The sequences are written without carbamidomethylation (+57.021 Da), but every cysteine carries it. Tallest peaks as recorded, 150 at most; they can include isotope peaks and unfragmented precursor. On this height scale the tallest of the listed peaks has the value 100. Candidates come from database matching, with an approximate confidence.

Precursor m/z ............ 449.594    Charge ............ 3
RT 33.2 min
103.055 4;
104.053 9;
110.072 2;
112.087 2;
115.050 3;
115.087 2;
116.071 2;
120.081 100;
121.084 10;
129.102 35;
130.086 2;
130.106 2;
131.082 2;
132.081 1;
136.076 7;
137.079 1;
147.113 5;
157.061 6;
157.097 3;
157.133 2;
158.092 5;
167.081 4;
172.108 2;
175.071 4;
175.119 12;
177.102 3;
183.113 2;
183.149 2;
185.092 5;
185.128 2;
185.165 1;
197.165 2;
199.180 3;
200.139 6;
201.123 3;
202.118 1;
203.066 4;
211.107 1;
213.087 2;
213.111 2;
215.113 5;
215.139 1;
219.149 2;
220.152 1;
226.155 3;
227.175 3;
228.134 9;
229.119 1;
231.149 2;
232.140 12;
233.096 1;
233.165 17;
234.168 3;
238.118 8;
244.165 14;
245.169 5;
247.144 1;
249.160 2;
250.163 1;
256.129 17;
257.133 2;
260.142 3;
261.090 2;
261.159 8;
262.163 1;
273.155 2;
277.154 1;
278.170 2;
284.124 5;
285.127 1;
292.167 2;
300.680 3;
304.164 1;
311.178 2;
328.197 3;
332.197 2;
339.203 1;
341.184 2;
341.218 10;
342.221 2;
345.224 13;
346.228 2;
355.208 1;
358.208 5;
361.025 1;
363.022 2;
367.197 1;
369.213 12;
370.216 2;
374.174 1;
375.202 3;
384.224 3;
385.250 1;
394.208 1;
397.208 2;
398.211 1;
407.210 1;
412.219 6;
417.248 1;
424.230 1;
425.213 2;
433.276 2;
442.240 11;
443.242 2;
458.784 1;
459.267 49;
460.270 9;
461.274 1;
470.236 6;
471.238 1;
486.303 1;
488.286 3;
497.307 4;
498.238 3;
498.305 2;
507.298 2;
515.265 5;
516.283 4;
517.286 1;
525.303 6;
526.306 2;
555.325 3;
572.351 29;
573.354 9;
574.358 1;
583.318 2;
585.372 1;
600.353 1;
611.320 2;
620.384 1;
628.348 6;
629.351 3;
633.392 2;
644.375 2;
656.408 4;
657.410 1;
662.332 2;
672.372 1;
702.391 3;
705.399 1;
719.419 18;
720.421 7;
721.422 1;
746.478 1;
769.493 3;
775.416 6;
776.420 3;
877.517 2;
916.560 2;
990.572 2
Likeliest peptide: MKPSAIFLNLGR
Estimated probability: 0.98
PTMs: none; Elemental formula: C61H103N17O15S; Matched intensity: 66%; Precursor neutral mass: 1345.760 Da; Stretches of unproven order: M1-K2, S4-A5
Annotation: M immonium at 104.053; R-17 immonium at 112.087; F immonium at 120.081; F immonium 13C at 121.084; int PS-28 at 157.097; int AI-28 at 157.133; y1-17 at 158.092; int PS-18 at 167.081; y1 at 175.119; int PS at 185.092; int AI at 185.128; int LN-28 at 200.139; y2-17 at 215.113; int KP at 226.155; int LN at 228.134; y2 at 232.140; int IF-28 at 233.165; int IF-28 13C at 234.168; int PSA-18 at 238.118; int PSA at 256.129; int PSA 13C at 257.133; b2 at 260.142; int IF at 261.159; int IF 13C at 262.163; y3-17 at 328.197; int AIF at 332.197; int LNL at 341.218; int LNL 13C at 342.221; y3 at 345.224; y3 13C at 346.228; int PSAI at 369.213; int PSAI 13C at 370.216; int FLN at 375.202; int KPSA at 384.224; y4-17 at 442.240; y4-17 13C at 443.242; y4 at 459.267; y4 13C at 460.270; y4 13C2 at 461.274; int IFLN at 488.286; b5-17 at 498.238; b5 at 515.265; int PSAIF at 516.283; int PSAIF 13C at 517.286; y5-17 at 555.325; y5 at 572.351; y5 13C at 573.354; y5 13C2 at 574.358; a6 at 600.353; b6-17 at 611.320; b6 at 628.348; b6 13C at 629.351; y6-17 at 702.391; y6 at 719.419; y6 13C at 720.421; y6 13C2 at 721.422; b7 at 775.416; b7 13C at 776.420; y9 at 990.572
Likely interfering peptide: SDILFLAVKPNK (3+), giving y1 at 147.113; b2 at 203.066; y3 at 358.208; y4 at 486.303; y5 at 585.372; y6 at 656.408; y7 at 769.493; y8 at 916.560

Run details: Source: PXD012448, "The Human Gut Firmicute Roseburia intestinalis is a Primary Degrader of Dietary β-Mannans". The sample was taken from Roseburia intestinalis L1-82. The protein sample was treated with trypsin for digestion. Which instrument and fragmentation? Q Exactive and HCD.